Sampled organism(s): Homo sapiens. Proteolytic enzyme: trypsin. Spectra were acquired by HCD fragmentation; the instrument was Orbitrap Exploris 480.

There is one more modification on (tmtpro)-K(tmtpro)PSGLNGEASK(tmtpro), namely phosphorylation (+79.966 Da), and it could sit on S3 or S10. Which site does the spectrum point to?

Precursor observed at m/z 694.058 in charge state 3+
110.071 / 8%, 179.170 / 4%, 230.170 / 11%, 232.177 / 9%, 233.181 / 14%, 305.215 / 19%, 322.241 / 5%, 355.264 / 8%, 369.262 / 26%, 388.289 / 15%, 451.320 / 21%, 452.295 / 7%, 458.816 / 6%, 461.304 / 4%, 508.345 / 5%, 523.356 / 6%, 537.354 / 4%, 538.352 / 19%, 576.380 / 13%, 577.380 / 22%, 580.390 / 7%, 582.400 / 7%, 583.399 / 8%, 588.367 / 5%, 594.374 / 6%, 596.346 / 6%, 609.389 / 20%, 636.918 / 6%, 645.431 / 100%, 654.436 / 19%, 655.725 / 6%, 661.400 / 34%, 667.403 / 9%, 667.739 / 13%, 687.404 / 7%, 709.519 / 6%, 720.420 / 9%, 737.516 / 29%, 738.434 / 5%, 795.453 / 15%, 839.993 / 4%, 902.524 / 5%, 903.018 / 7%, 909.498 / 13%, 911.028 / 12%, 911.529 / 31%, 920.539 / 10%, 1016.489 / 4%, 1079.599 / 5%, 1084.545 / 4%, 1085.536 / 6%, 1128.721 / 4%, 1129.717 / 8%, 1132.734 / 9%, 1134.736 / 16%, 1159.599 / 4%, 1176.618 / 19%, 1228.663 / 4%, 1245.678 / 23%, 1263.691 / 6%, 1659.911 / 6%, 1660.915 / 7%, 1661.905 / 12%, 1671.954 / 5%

With the modification on S3 there is a fit to y2 at 538.352, y3 at 609.389 and y5 at 795.453; with it on S10 there is not. The modified site is S3, giving (tmtpro)-K(tmtpro)PS(ph)GLNGEASK(tmtpro).

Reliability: very strong
Identified fragments:
m/z 305.215: intact tag
m/z 369.262: b1^2
m/z 451.320: y1
m/z 452.295: b3-H3PO4^2
m/z 537.354: b5-H3PO4^2
m/z 538.352: y2
m/z 594.374: b6-H3PO4^2
m/z 609.389: y3
m/z 661.400: precursor-H3PO4^3
m/z 687.404: b8-H3PO4^2
m/z 709.519: a1
m/z 720.420: y4-H2O
m/z 737.516: b1
m/z 738.434: y4
m/z 795.453: y5
m/z 909.498: y6
m/z 1079.599: y8
m/z 1245.678: y10-H3PO4